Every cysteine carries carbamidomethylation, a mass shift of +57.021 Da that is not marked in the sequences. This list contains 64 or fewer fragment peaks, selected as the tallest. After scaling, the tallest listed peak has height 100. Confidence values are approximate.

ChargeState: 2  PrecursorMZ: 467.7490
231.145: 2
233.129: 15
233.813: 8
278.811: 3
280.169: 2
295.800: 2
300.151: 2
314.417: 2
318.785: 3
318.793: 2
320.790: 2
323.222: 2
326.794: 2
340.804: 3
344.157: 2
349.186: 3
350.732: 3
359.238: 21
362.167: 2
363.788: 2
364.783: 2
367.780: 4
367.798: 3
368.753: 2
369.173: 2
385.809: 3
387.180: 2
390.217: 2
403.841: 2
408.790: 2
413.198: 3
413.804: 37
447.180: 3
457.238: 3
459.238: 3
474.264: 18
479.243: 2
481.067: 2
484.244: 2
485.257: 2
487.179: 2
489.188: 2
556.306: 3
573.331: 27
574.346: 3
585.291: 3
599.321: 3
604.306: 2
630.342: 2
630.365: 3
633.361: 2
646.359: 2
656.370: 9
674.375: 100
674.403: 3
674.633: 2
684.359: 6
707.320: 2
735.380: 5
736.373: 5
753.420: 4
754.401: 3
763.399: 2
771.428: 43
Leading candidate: YPTVDALR
Conf.: very high
Mods: none
Calculated mass: 933.4920 Da
Intensity explained: 61%
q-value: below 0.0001
Protein: Histone H1.8 (H1-8, Q3HNG7)
Protein positions: 86-93
Neutral mass: 933.483 Da
Order not fixed by the main ion series: A6-R8
Annotated peaks:
359.238: y3
474.264: y4
573.331: y5
674.375: y6
771.428: y7
362.167: b3
457.238: y4-NH3
556.306: y5-NH3
656.370: y6-H2O
753.420: y7-H2O
754.401: y7-NH3
344.157: b3-H2O
233.129: a2
459.238: precursor-NH3²⁺
300.151: internal DAL
413.198: internal PTVD

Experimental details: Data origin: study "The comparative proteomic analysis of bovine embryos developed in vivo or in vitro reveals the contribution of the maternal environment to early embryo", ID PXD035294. In terms of species, the sample is from Bos taurus. Sample conditions: material: pool of 4 embryos; time: 4-6 cell stage. Proteins were digested with trypsin. For these measurements the instrument was timsTOF.